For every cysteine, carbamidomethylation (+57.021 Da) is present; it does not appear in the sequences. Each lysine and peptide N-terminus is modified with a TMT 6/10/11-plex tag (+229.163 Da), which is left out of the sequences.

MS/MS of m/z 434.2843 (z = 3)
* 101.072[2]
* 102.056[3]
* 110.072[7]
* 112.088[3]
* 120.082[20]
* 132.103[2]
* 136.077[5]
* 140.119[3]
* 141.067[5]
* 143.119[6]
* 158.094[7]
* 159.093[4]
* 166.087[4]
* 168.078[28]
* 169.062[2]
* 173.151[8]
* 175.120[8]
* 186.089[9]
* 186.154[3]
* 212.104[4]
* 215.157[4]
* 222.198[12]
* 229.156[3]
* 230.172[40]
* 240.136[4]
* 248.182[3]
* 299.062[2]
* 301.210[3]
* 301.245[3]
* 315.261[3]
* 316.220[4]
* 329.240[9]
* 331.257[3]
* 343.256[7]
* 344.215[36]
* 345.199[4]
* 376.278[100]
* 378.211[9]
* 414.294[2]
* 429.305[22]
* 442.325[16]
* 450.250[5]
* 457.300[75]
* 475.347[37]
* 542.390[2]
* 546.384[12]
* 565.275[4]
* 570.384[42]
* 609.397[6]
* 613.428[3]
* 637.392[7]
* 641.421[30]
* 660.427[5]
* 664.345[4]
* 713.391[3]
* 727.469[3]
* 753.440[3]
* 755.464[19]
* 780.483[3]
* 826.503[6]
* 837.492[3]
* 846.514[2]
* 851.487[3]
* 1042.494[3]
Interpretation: NILANAVK
Chance of being right: 70%
Next best: NLLANAVK 30%
These differ only by I and L, which have the same mass.
Observed mass: 1299.831 Da
Peak annotations under the best match:
- y1, 376.28
- b2, 457.30
- b3, 570.38
- whole tag, 230.17
- y2, 475.35
- b1, 344.22
- b4, 641.42
- a2, 429.31
- b5, 755.46
- y3, 546.38
- AN internal, 186.09
- AN-CO internal, 158.09
- b6, 826.50
- y4, 660.43
- a1, 316.22
- a5, 727.47
- a4, 613.43
- a3, 542.39

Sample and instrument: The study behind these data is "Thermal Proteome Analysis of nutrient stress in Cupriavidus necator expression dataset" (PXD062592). The origin of the sample is Cupriavidus necator H16. The sample: strain: H16; material: cells. The enzyme used for digestion was trypsin. Instrument of acquisition: Q Exactive. Multiply charged fragments may be listed at their singly charged m/z, since the data were charge-deconvoluted.